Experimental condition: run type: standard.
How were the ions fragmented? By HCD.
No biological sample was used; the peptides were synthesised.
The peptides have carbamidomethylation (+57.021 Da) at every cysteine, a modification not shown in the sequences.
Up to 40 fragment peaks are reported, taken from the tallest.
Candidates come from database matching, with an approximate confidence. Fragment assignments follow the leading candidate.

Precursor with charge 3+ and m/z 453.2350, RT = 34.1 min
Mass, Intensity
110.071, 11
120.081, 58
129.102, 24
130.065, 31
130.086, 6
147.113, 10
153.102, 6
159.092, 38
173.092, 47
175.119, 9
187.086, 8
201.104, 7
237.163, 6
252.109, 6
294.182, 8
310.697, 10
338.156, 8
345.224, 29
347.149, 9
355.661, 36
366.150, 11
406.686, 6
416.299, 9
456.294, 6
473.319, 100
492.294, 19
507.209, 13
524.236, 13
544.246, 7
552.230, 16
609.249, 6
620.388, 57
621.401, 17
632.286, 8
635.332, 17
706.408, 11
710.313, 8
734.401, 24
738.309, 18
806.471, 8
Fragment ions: 147.113: y1 +K; 416.299: y3 +IR; 473.319: y4 +G; 237.163: y4++; 620.388: y5 +F; 310.697: y5++; 806.471: y6 +W; 366.150: b4; 552.230: b5 +W; 738.309: b6 +W; 129.102: y1-H2O; 130.086: y1-NH3; 456.294: y4-NH3; 338.156: a4; 524.236: a5; 710.313: a6; 252.109: internal-NH; 110.071: imm(H); 120.081: imm(F); 159.092: imm(W)
Best match: GGNHWWFGIRK, 98%
PTMs: none
Calculated monoisotopic mass: 1356.6840 Da
Explained intensity: 57%
Neutral mass: 1356.683 Da
Order taken from the database: G1-H4, I9-R10